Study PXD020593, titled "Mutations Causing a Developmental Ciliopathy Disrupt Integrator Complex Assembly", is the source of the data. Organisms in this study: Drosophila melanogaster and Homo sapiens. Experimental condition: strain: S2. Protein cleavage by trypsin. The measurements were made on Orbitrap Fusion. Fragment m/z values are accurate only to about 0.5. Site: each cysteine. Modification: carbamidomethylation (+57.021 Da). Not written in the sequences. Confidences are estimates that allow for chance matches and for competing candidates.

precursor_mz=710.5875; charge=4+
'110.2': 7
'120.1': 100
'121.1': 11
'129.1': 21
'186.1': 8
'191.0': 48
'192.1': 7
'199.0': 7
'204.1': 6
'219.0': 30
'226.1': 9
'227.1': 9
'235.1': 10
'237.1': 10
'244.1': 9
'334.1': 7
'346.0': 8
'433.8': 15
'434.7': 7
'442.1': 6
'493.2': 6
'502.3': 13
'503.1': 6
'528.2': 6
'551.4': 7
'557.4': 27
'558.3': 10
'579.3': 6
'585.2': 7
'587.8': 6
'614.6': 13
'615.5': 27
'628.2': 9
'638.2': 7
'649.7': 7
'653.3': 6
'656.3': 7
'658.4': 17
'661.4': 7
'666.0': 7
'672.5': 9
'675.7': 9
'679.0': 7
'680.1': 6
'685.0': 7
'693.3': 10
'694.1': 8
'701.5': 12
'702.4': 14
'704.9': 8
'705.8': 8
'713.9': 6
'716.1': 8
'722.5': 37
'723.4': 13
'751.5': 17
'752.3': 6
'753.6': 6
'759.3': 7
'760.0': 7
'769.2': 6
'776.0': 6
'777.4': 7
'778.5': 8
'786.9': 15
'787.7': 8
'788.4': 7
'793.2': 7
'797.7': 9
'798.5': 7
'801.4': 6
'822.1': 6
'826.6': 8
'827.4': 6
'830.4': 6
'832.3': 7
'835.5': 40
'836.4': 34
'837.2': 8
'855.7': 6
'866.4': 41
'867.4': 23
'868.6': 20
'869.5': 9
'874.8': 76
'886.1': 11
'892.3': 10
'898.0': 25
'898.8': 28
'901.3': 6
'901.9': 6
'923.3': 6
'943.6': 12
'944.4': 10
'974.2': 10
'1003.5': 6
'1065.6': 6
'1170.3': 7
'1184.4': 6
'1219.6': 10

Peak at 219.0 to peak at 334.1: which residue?
The gap amounts to 115.1; the matching residue is aspartate (D) at residue mass 115.0.

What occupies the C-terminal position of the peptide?
Lysine, symbol K.

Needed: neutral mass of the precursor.
The neutral mass is 2838.321 Da, from (m/z − 1.00728) × 4.

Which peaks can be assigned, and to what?
immonium F: 120.1
y1-H2O: 129.1
a2: 191.0
b2: 219.0
y2-H2O: 226.1
y2: 244.1
b3: 334.1
y7^2: 433.8
y8^2: 502.3
y4: 528.2
y5: 656.3
y11^2: 658.4
b6-H2O: 693.3
y13^2: 722.5
y6-H2O: 751.5
y6-H2O isotope: 752.3
y14^2: 786.9
y15^2: 835.5
y7: 866.4
y7 isotope: 867.4
y23^3: 874.8
y16^2: 886.1
y17^2: 943.6
y8: 1003.5
b10: 1170.3

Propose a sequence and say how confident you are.
- FADDDFDKDTPEGASPQHPLQQRPK (0.99)

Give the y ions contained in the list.
y2, y4, y5, y7, y8, y11, y13, y14, y15, y16, y17 and y23.

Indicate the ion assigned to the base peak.
m/z 120.1 = immonium F; the immonium ion of phenylalanine.